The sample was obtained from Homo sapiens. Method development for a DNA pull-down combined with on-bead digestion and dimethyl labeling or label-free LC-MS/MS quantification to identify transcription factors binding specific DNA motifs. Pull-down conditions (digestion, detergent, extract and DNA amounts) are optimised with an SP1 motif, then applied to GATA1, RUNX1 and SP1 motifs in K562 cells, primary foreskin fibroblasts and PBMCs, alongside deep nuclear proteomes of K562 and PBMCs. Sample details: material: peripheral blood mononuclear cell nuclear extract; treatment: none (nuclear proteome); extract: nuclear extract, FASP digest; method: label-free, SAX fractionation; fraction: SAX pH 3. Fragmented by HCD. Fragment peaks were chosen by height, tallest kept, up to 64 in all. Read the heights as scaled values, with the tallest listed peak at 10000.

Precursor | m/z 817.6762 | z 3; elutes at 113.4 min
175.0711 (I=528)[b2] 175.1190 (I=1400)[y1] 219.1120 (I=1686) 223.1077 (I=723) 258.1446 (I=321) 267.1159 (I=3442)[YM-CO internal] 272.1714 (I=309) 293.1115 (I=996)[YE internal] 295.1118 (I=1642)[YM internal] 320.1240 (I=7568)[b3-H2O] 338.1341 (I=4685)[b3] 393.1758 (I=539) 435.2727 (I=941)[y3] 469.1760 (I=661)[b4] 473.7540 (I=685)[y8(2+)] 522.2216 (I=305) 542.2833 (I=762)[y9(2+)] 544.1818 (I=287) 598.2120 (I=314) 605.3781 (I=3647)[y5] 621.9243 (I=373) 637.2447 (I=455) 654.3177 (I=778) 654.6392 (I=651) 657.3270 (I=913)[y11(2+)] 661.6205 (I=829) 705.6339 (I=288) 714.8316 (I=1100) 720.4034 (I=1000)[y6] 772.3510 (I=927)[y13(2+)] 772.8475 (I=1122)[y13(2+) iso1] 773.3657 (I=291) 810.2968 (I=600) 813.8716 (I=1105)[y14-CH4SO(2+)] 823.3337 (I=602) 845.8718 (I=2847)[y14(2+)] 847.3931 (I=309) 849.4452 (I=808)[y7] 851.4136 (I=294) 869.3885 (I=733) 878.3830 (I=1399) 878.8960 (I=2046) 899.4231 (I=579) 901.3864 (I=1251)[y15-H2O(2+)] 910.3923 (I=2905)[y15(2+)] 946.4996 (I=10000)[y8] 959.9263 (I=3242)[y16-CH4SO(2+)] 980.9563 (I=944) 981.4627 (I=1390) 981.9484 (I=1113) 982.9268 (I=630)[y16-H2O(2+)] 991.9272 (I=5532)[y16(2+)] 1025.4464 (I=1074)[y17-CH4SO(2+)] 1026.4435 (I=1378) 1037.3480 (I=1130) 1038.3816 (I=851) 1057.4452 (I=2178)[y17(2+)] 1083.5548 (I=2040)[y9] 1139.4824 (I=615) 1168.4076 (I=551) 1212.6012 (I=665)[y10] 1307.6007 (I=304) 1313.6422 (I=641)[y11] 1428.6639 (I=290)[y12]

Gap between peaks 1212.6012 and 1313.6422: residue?
Here the gap is 101.0410, a match for threonine (T) with its residue mass of 101.0477.

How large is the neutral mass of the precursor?
2450.007 Da, where the mass equals 3 times (m/z − 1.00728).

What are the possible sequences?
  SSYMYEM[+15.9949]DDTEHPEDGIFIR (prob. 0.99)

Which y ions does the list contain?
y1, y3, y5, y6, y7, y8, y9, y10, y11, y12, y13, y14, y15, y16 and y17.

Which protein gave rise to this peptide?
Mitotic checkpoint protein BUB3 (BUB3, O43684), residues 295 to 314.

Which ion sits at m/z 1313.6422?
m/z 1313.6422 is due to y11, that is, the last 11 residues (TEHPEDGIFIR), charge 1+.

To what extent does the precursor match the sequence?
Against the calculated m/z of 817.6754, the error is +1.0 ppm.